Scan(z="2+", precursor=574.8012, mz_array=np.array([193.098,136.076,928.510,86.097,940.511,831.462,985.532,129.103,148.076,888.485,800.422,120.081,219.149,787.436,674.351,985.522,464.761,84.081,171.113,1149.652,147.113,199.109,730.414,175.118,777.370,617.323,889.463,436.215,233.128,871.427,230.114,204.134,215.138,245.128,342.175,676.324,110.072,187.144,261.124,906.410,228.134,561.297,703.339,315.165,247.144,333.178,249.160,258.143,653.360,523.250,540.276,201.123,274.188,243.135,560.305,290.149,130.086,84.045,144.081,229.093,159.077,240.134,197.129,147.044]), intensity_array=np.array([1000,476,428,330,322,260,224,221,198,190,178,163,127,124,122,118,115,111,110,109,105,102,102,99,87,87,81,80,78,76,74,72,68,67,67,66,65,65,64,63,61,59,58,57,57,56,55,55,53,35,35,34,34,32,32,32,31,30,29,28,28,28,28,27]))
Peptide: YPTLNNLE(+57.02)K (confidence 0.75)
Precursor neutral mass: 1147.588 Da
Peak assignments: {"147.113": "y1 +K", "333.178": "y2 +E(+57.02)", "560.305": "y4 +NL", "674.351": "y5 +N", "787.436": "y6 +L", "888.485": "y7 +T", "985.532": "y8 +P", "261.124": "b2 +YP", "703.339": "b6", "129.103": "y1-H2O", "130.086": "y1-NH3", "315.165": "y2-H2O", "233.128": "a2", "342.175": "int. LNN", "540.276": "int. PTLNN", "653.360": "int. PTLNNL", "84.081": "Imm-K-NH3", "86.097": "Imm-L/I", "136.076": "Imm-Y"}

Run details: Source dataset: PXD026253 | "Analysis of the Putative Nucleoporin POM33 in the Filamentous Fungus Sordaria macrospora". Sample from Sordaria macrospora. Experimental condition: material: mycelium; medium: biomalt maize medium (BMM), liquid; time: 3 days growth; extract: anti-TagRFP-T pulldown, in-gel tryptic digest. enzyme=trypsin. Mass spectrometer used: Q Exactive HF. Fragment m/z values are singly charged equivalents where a charge could be assigned, and as recorded otherwise.